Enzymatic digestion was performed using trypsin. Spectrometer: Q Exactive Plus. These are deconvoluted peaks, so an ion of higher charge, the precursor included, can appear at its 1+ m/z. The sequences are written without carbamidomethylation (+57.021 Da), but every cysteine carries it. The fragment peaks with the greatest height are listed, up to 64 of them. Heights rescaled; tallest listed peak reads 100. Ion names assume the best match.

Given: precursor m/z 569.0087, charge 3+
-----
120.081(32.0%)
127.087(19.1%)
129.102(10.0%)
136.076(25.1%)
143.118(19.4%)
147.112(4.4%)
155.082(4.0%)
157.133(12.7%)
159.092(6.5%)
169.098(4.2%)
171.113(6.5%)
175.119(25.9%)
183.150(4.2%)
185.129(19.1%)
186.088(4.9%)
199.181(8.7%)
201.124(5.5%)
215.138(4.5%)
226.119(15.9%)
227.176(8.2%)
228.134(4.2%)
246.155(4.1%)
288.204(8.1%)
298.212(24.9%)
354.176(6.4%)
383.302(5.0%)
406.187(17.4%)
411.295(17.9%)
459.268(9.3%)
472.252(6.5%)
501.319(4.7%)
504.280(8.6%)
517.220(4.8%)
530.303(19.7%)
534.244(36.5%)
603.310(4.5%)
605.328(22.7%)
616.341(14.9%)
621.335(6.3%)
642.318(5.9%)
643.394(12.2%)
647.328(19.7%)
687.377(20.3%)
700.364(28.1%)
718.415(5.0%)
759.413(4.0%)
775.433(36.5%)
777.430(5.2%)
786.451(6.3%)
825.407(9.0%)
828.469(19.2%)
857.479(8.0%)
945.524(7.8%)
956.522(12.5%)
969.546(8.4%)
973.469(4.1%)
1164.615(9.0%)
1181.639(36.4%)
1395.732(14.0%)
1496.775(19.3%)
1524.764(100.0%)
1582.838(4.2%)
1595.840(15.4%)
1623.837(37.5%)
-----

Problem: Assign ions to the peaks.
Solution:
| m/z | ion |
|---|---|
| 175.119 | y1 +R |
| 246.155 | y2 +A |
| 459.268 | y4 +NV |
| 530.303 | y5 +A |
| 643.394 | y6 +L |
| 828.469 | y8 +GQ |
| 956.522 | y9 +Q |
| 1181.639 | y11 +PQ |
| 185.129 | b2 +IA |
| 298.212 | b3 +L |
| 411.295 | b4 +L |
| 1164.615 | y11-17 |
| 157.133 | a2 |
| 383.302 | a4 |
| 354.176 | internal-PQQ |

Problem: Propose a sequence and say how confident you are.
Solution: IALLLPQQGQLANVAR (confidence 99%)

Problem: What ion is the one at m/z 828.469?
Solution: The m/z 828.469 peak is y8, meaning the last 8 residues (GQLANVAR), charge 1+.

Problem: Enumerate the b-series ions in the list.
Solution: b2, b3 and b4.

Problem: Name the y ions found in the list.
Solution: y1, y2, y4, y5, y6, y8, y9 and y11.